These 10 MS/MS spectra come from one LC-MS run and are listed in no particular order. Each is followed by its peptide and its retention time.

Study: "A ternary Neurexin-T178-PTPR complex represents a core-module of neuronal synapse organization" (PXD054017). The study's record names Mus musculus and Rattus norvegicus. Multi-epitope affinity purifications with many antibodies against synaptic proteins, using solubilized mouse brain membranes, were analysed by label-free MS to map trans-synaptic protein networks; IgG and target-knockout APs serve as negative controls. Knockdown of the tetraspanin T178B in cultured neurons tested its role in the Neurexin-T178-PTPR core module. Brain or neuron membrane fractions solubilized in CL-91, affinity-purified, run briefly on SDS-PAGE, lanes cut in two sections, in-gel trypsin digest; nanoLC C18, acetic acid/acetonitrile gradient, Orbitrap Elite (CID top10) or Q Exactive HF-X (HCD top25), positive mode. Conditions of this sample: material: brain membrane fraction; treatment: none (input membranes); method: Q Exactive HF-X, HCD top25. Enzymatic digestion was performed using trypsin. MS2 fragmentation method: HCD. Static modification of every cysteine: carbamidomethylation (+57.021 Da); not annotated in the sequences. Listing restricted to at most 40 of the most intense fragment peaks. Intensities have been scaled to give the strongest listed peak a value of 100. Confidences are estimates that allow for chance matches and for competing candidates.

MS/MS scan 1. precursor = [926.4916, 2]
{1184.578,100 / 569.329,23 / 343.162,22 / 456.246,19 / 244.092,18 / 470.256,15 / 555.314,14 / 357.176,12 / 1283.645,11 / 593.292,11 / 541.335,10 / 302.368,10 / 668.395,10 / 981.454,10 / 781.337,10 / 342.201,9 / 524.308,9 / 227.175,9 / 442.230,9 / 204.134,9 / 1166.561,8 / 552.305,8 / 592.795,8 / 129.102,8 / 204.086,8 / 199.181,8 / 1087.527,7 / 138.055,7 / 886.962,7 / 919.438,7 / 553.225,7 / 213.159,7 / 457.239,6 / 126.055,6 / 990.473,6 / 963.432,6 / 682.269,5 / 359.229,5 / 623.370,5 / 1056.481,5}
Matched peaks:
y1-H2O+	129.10
a2+	199.18
y2+	204.13
b2+	227.18
DQ internal	244.09
b3+	342.20
DQV internal	343.16
LDQ internal	357.18
DQVV internal	442.23
LDQV internal	456.25
b4+	470.26
a5+	541.34
b5-NH3+	552.31
PPAGDD internal	553.23
b5+	569.33
y12++	592.80
y12++ isotope	593.29
b6+	668.40
y9+	919.44
y10+	990.47
y11+	1087.53
y12-H2O+	1166.56
y12+	1184.58
y13+	1283.65
Ranked matches:
* LLDQVVPPAGDDEVTVGK (very strong, 99%)
Eluted at 87.3 min

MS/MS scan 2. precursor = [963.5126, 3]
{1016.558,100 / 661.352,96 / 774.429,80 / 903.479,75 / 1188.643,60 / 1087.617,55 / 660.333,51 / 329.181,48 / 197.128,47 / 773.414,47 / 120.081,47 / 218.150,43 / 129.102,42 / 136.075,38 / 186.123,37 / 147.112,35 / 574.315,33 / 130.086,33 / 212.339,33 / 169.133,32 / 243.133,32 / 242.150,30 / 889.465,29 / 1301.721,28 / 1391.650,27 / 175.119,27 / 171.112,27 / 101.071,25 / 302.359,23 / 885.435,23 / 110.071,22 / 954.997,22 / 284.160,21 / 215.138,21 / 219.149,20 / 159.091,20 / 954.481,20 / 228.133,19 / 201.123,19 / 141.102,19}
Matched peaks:
y1-H2O+	129.10
y1-NH3+	130.09
imm. Y	136.08
y1+	147.11
PV-CO internal	169.13
b2+	171.11
PV internal	197.13
y2-NH3+	201.12
LT internal	215.14
y2+	218.15
b3+	242.15
LE internal	243.13
b4+	329.18
y5+	574.32
b7+	660.33
y6+	661.35
b8+	773.41
y7+	774.43
y8+	903.48
y9+	1016.56
y10+	1087.62
y11+	1188.64
y12+	1301.72
b14+	1391.65
Ranked matches:
* GLASPAYLSLSSEDPVLTALELSNELAK (very strong, 99%)
Eluted at 145.9 min

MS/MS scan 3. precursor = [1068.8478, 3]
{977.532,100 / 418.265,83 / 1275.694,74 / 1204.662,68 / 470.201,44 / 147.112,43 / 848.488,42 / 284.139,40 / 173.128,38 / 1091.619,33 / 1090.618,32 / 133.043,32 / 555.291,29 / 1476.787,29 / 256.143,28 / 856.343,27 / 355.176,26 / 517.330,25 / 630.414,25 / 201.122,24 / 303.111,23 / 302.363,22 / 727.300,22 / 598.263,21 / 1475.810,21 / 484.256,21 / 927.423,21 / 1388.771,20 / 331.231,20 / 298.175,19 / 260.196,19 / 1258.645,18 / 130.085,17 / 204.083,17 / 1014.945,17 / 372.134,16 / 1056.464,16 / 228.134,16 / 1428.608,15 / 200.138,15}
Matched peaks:
y1-NH3+	130.09
imm. C(cam)	133.04
y1+	147.11
a2+	173.13
NI-CO internal	200.14
b2+	201.12
NI internal	228.13
PW-CO internal	256.14
y2+	260.20
PW internal	284.14
b3+	298.18
ACA internal	303.11
y3+	331.23
PWA internal	355.18
y4+	418.27
PWAD internal	470.20
b4+	484.26
y5+	517.33
b5+	555.29
PWADQ internal	598.26
y6+	630.41
PWADQE internal	727.30
y8+	848.49
b8+	927.42
y9+	977.53
b9+	1056.46
y10+	1090.62
y10+ isotope	1091.62
y11+	1204.66
y12-NH3+	1258.65
y12+	1275.69
y13+	1388.77
y14+	1475.81
Ranked matches:
* SLPWADQEEGQDACAASLANIESMLVSAIK (very strong, 99%)
Eluted at 148.3 min

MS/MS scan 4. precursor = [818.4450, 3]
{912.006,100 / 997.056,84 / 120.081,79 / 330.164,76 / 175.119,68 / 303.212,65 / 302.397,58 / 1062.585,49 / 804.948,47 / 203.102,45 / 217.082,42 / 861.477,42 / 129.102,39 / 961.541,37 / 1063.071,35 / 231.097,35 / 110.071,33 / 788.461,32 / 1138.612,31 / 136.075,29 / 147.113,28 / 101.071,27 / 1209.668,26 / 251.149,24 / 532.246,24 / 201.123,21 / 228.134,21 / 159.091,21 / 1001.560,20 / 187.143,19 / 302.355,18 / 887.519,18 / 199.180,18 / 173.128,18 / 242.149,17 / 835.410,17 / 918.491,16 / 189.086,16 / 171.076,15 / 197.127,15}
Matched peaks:
imm. Q	101.07
imm. H	110.07
VT-CO internal	173.13
y1+	175.12
a2+	189.09
VT internal	201.12
b2+	217.08
y2+	303.21
b3+	330.16
b5+	532.25
y7+	788.46
y15++	804.95
y16++	861.48
y8+	887.52
y17++	912.01
b18++	918.49
y18++	961.54
y19++	997.06
y9+	1001.56
y20++	1062.59
y20++ isotope	1063.07
y10+	1138.61
y11+	1209.67
Ranked matches:
* TDLMAVTLAQSLAHNVGIISDKR (very strong, 99%)
Eluted at 132.6 min

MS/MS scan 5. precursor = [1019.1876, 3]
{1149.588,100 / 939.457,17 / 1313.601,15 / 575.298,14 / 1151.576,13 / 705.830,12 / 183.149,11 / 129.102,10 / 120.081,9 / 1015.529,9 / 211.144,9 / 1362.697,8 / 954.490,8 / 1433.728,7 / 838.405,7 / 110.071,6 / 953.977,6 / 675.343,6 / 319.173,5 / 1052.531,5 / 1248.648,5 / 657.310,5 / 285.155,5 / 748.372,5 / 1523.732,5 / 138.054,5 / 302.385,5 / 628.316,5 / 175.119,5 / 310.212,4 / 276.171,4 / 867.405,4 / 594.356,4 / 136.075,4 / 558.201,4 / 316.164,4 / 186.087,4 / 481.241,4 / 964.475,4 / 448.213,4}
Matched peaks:
imm. F	120.08
imm. Y	136.08
y1+	175.12
PL-CO internal	183.15
AN internal	186.09
PL internal	211.14
FK internal	276.17
VAN internal	285.16
PLV internal	310.21
b3-H2O+	316.16
y3+	319.17
y4+	448.21
b4+	481.24
PSEED internal	558.20
y10++	575.30
PLVANV internal	594.36
b5+	628.32
b11++	657.31
y6+	675.34
b12++	705.83
y7+	838.41
y8+	939.46
b17++	953.98
b17++ isotope	954.49
y9+	1052.53
y10+	1149.59
y11+	1248.65
b11+	1313.60
y12+	1362.70
y13+	1433.73
b13+	1523.73
Ranked matches:
* VSFFFKPSEEDPLVANVPLTYQVEGSR (very strong, 99%)
Eluted at 128.4 min

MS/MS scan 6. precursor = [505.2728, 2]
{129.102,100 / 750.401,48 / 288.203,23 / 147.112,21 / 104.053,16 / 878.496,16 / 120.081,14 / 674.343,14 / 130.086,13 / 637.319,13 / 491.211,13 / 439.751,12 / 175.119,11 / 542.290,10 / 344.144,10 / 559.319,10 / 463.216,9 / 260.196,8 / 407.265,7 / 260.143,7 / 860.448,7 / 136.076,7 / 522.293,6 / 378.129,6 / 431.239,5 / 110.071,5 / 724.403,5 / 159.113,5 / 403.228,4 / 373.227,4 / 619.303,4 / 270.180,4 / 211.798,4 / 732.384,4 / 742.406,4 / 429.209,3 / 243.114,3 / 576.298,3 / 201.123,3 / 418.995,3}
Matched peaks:
imm. M	104.05
imm. F	120.08
y1-H2O+	129.10
y1-NH3+	130.09
y1+	147.11
b2-NH3+	243.11
b2+	260.14
y2+	260.20
LDD internal	344.14
b3+	373.23
DDF internal	378.13
y3+	407.27
y7-NH3++	431.24
y7++	439.75
LDDF internal	491.21
y4+	522.29
y5-H2O+	619.30
y5+	637.32
y6+	750.40
y7+	878.50
Ranked matches:
* MKLDDFIK (very strong, 99%)
Eluted at 86.4 min

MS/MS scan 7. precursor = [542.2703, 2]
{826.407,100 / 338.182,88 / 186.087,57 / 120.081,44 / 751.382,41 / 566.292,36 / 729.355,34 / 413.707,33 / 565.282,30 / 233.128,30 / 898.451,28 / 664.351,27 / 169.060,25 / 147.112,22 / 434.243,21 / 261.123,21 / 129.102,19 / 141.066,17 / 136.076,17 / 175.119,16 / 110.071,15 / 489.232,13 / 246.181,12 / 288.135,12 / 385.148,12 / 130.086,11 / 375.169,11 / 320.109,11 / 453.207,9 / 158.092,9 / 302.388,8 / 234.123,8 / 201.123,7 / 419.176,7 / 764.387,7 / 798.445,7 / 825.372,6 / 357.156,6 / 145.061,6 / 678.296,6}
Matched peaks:
imm. F	120.08
y1-H2O+	129.10
y1-NH3+	130.09
y1+	147.11
a2+	158.09
b2-NH3+	169.06
b2+	186.09
y2+	246.18
VMG internal	288.14
MGM internal	320.11
SVMG internal	375.17
VMGM internal	419.18
y4+	434.24
y5+	565.28
y6+	664.35
y7+	751.38
y8+	898.45
Ranked matches:
* ANFSVMGMVK (very strong, 99%)
Eluted at 89.5 min

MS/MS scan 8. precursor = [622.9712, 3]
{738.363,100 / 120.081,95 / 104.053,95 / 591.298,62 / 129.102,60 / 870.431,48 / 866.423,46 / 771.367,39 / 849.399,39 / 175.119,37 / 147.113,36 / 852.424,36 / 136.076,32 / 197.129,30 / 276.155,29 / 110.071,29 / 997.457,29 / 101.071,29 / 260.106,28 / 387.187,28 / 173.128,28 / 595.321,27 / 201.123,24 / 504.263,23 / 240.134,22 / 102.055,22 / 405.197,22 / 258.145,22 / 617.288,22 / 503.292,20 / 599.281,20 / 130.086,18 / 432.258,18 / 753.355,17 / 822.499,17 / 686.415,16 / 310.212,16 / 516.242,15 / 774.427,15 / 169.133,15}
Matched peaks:
imm. Q	101.07
imm. E	102.06
imm. M	104.05
imm. F	120.08
y1-H2O+	129.10
y1-NH3+	130.09
y1+	147.11
b2+	240.13
y2-H2O+	258.15
MQ internal	260.11
y2+	276.16
y3-H2O+	387.19
y3+	405.20
y4+	504.26
b4+	516.24
y5+	591.30
b5-H2O+	599.28
b5+	617.29
y6+	738.36
b7-H2O+	753.36
b7+	771.37
y7-NH3+	849.40
b8-H2O+	852.42
y7+	866.42
b8+	870.43
y8+	997.46
Ranked matches:
* [Gln->pyro-Glu]-QKFETPGVMQFSVEEK (very strong, 99%)
Eluted at 102.8 min

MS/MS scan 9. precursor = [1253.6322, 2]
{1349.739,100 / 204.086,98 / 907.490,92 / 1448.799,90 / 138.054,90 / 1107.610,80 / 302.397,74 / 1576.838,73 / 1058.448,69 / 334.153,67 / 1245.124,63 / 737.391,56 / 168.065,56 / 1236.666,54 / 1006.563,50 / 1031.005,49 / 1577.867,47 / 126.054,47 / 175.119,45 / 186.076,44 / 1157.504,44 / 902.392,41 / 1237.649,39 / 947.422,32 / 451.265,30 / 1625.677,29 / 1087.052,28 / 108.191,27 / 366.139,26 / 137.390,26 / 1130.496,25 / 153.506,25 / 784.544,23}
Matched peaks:
y1+	175.12
b2+	334.15
y3+	451.27
y6+	737.39
y8+	907.49
y9+	1006.56
b8+	1058.45
y19++	1087.05
y10+	1107.61
b9+	1157.50
y11+	1236.67
y11+ isotope	1237.65
precursor-NH3++	1245.12
y12+	1349.74
y13+	1448.80
Ranked matches:
* FWLADCHQVLETVGLASQLYR (very strong, 99%)
Eluted at 135.2 min

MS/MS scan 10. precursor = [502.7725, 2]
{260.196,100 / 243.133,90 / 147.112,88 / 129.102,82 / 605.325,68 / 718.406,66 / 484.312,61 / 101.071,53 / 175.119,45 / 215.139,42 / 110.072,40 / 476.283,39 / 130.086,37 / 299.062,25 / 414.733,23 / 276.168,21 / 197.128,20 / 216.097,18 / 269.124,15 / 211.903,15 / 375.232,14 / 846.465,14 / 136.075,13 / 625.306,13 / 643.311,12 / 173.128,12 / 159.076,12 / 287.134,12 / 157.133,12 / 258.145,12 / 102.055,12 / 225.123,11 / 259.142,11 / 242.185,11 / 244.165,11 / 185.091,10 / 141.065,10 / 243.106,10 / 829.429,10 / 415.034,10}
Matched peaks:
imm. Q	101.07
imm. E	102.06
b2-H2O+	141.07
b2+	159.08
y1+	175.12
a3+	259.14
b3-H2O+	269.12
y2+	276.17
b3+	287.13
y3+	375.23
y7-H2O++	414.73
y4+	476.28
y5+	605.33
y6+	718.41
y7+	846.47
Ranked matches:
* ASQLETVTR (very strong, 99%)
Eluted at 35.5 min